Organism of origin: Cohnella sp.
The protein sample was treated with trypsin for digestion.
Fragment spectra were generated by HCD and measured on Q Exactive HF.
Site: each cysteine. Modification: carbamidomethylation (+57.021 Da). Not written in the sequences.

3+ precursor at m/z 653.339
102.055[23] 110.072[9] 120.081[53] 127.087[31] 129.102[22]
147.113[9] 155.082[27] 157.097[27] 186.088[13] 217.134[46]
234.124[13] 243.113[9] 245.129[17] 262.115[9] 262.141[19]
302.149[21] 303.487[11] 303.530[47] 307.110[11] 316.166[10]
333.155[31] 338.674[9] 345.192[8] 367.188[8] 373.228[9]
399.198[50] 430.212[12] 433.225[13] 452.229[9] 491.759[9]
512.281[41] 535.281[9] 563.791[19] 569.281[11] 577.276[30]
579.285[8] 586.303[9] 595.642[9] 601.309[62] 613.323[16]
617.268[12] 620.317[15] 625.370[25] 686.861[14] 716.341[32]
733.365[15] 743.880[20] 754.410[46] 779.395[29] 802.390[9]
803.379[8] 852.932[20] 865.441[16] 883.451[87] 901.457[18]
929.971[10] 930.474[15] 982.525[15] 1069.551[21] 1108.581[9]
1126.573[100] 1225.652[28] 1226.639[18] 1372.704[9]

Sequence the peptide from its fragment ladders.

The uncharged mass of the precursor at m/z 653.339 (3+) is 1956.995 Da.

We read the y series from the C-terminus, starting from water plus a proton (19.018):
y1 147.113: +128.095 = K
y2 262.141: +115.028 = D
y3 399.198: +137.057 = H
y4 512.281: +113.083 = L/I
y5 625.370: +113.089 = L/I
y6 754.410: +129.040 = E
y7 883.451: +129.041 = E
y8 982.525: +99.074 = V
y9 1069.551: +87.026 = S
y10 1126.573: +57.022 = G
y11 1225.652: +99.079 = V
y12 1372.704: +147.052 = F
From the final y ion to the full peptide (MH+): 585.30 = a gap, left open

b ladder, read from the N-terminal end, beginning with a proton (1.007):
b(n) 157.097: +156.090 = a mass that would fit R, or G + V
b(n) 586.303: +429.206 = a gap, left open
b(n) 733.365: +147.062 = F

These singly charged ions give only part of the sequence: <gap 156.090><gap 429.206>FVGSVEELLHDK. L stands for leucine or isoleucine, which have the same mass.

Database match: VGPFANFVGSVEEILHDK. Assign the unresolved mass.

156.090 Da is VG, whose residues add up to 156.090.
429.206 Da is PFAN, whose residues add up to 429.201.
Calculated mass 1956.995 Da; observed 1956.995 Da.

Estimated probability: 99%
What each peak is: {"102.055": "imm(E)", "110.072": "imm(H)", "120.081": "imm(F)", "127.087": "GP-28 internal", "129.102": "a2", "147.113": "y1", "155.082": "GP internal", "157.097": "b2", "186.088": "AN internal", "217.134": "PF-28 internal", "245.129": "PF internal", "262.141": "y2", "302.149": "GPF internal", "316.166": "PFA internal", "333.155": "FAN internal", "399.198": "y3", "433.225": "y7-18^2", "491.759": "y8^2", "512.281": "y4", "535.281": "y9^2", "563.791": "y10^2", "577.276": "PFANF internal", "586.303": "b6", "601.309": "y16^3", "613.323": "y11^2", "620.317": "y17^3", "625.370": "y5", "686.861": "y12^2", "716.341": "b7-17", "733.365": "b7", "743.880": "y13^2", "754.410": "y6", "779.395": "y14^2", "852.932": "y15^2", "865.441": "y7-18", "883.451": "y7", "901.457": "y16^2", "929.971": "y17^2", "930.474": "y17^2 iso1", "982.525": "y8", "1069.551": "y9", "1126.573": "y10", "1225.652": "y11", "1372.704": "y12"}